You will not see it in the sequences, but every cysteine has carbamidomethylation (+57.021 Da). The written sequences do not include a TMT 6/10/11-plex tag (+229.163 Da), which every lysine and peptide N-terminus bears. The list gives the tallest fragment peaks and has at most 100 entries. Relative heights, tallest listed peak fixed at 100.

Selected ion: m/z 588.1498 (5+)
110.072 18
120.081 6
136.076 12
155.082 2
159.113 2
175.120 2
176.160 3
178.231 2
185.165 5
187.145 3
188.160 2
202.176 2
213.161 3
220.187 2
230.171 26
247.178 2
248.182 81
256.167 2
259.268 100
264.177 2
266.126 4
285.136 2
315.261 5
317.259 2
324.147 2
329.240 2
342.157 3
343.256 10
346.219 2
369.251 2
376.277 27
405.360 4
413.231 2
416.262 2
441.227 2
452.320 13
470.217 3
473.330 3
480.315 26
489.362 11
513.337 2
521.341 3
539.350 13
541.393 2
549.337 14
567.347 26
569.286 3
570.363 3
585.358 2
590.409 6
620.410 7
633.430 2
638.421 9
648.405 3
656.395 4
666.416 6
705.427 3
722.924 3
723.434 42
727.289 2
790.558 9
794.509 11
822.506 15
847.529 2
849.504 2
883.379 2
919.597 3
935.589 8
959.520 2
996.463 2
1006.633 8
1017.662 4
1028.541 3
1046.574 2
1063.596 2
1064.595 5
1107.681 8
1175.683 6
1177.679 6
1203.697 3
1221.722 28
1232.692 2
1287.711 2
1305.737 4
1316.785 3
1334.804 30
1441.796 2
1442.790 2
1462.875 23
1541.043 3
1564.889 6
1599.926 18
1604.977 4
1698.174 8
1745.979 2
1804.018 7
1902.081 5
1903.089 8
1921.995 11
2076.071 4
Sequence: LHSVGVLVVGFHQINTSEGKK (99%)
Intensity explained: 54%
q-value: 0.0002
Observed mass: 2935.713 Da
Order not fixed by the main ion series: G10-F11, G19-K20
What each peak is: 110.072 -> imm(H), 120.081 -> imm(F), 185.165 -> int VL-CO, 213.161 -> int VL, 230.171 -> intact tag, 256.167 -> int VGV, 266.126 -> int HQ, 285.136 -> int FH, 315.261 -> a1, 342.157 -> int GFH, 343.256 -> b1, 369.251 -> int VGVL, 376.277 -> y1, 441.227 -> int VGFH, 452.320 -> a2, 470.217 -> int GFHQ, 480.315 -> b2, 539.350 -> a3, 549.337 -> b3-H2O, 567.347 -> b3, 638.421 -> a4, 648.405 -> b4-H2O, 666.416 -> b4, 705.427 -> b5-H2O, 723.434 -> b5, 790.558 -> y3, 794.509 -> a6, 822.506 -> b6, 849.504 -> b14-H2O++, 919.597 -> y4, 935.589 -> b7, 1006.633 -> y5, 1107.681 -> y6, 1221.722 -> y7, 1334.804 -> y8, 1462.875 -> y9, 1599.926 -> y10, 1804.018 -> y12, 1903.089 -> y13

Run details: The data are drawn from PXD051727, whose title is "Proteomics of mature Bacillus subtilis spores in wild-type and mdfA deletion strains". Origin (species): Bacillus subtilis PY79. Peptides were produced with trypsin as the protease. The mass spectrometer used for acquisition was Orbitrap Fusion.